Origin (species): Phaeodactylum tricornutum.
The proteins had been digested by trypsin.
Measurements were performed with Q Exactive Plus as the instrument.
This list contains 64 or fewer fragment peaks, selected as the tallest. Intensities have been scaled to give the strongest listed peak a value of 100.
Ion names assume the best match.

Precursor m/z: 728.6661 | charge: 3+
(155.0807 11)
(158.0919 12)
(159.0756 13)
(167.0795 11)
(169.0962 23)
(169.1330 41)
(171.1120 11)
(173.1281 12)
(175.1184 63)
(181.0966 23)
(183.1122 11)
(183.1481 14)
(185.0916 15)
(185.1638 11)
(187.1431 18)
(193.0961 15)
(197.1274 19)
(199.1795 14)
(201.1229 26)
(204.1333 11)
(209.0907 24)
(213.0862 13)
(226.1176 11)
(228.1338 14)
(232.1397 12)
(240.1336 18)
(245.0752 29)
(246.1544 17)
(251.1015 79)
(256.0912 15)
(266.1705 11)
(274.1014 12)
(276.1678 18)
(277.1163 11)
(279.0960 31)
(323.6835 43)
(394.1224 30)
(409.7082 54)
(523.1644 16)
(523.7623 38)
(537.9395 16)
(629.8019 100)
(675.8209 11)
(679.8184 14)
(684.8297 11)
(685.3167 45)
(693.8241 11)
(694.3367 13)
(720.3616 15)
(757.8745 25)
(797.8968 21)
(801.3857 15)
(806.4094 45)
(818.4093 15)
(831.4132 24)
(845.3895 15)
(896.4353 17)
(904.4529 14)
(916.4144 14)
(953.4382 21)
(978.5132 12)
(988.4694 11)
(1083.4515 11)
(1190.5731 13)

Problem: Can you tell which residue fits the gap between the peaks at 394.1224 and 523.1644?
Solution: The interval measures 129.0420 and matches glutamate (E), residue mass 129.0426.

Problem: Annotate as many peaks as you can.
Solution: y1-NH3 158.0919 | IS-CO internal 173.1281 | y1 175.1184 | IS-H2O internal 183.1122 | PD-CO internal 185.0916 | IS internal 201.1229 | PD internal 213.0862 | QP internal 226.1176 | DE internal 245.0752 | a2 251.1015 | y4++ 266.1705 | FK internal 276.1678 | EF internal 277.1163 | b2 279.0960 | y5++ 323.6835 | b3 394.1224 | y7++ 409.7082 | b4 523.1644 | y9++ 523.7623 | y11++ 629.8019 | y12-H2O++ 684.8297 | y12-NH3++ 685.3167 | y12++ 693.8241 | y13++ 757.8745 | y7-NH3 801.3857 | y7 818.4093 | y14++ 831.4132 | y8-NH3 916.4144 | y16++ 953.4382

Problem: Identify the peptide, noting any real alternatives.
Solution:
1. DYDEFKQPDIDGDDRISR (confidence 99%)

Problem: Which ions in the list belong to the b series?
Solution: b2, b3 and b4.

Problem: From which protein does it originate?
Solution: EF-hand domain-containing protein (PHATRDRAFT_49120, B7G9J8), residues 146 to 163.

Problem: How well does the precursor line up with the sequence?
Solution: From the calculated m/z, 728.6662, an error of -0.1 ppm follows.